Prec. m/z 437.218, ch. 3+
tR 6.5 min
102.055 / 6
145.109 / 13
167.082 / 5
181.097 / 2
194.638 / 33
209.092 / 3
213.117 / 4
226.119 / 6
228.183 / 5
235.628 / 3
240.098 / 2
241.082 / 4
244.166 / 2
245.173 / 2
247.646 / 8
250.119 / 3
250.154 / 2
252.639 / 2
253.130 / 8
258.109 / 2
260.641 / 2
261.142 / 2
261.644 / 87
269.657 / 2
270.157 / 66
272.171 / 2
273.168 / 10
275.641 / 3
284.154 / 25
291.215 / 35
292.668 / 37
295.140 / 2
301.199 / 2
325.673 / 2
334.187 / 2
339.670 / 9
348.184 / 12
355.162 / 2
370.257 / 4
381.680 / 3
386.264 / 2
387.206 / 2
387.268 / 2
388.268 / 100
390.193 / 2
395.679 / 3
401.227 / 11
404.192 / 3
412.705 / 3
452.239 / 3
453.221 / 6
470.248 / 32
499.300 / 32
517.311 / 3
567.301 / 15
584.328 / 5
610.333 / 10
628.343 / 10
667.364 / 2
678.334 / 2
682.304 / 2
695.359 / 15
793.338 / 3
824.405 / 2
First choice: [+144.1021]-QQS[+79.9663]PQEPK[+144.1021]
How sure: secure, 99%
Molecular formula: C47[13C]6H89N14[15N]2O20P
Theoretical neutral mass: 1308.6319 Da
Matched intensity: 49%
Backbone bonds with an ion: 5 of 7
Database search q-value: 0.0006
Protein match: LIM domain and actin-binding protein 1 (LIMA1, Q9UHB6)
Location: 696-703
Explained peaks: 388.268 -> y2, 291.215 -> y1, 194.638 -> y2²⁺, 470.248 -> b3-H3PO4, 499.300 -> y3-H2O, 567.301 -> b4-H3PO4, 695.359 -> b5-H3PO4, 145.109 -> whole tag, 401.227 -> b2, 273.168 -> b1, 628.343 -> y4-NH3, 102.055 -> immonium E, 226.119 -> int. PQ, 370.257 -> y2-H2O, 517.311 -> y3, 793.338 -> b5, 258.109 -> int. QE, 245.173 -> a1, 250.154 -> y3-H2O²⁺, 355.162 -> int. PQE, 824.405 -> b6-H3PO4, 240.098 -> int. QE-H2O

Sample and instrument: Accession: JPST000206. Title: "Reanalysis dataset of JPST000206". The analysed material came from Homo sapiens. The sample: strain: HCT116; material: cells; extract: IMAC phosphopeptide enrichment; itraq mix: metastatic clone (116, 117) and non-metastatic parent clone (114, 115). Protease: trypsin. Data acquired on LTQ Orbitrap Velos.